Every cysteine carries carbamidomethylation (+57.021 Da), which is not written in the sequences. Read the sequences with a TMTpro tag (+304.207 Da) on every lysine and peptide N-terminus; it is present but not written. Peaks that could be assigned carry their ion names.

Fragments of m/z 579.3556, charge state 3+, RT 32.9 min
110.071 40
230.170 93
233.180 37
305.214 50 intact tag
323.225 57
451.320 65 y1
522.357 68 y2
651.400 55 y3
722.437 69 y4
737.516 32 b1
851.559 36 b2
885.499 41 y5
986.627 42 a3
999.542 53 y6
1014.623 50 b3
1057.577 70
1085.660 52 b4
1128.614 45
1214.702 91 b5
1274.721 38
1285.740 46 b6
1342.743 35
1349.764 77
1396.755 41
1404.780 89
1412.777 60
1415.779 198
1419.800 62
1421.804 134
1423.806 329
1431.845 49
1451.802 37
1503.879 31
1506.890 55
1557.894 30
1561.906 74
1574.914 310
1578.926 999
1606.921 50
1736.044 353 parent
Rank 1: KNYAEAK 99%
Mods: only the fixed ones | Chemical formula: C60[13C]21H133N13[15N]6O21 | Calculated monoisotopic mass: 1735.0450 Da | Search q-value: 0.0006 | Precursor neutral mass: 1735.045 Da | Specificity: one end was not made by the enzyme | Order not shown by the fragments: none

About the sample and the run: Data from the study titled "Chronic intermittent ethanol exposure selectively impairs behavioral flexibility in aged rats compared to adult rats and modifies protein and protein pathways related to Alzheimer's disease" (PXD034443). The sample is from Rattus norvegicus. Conditions of this sample: material: hippocampus; time: aged (70 weeks old at start); tmt mix: ethanol gavage and water gavage rats; fraction: 12. For digestion, trypsin was used. The instrument was Q Exactive HF.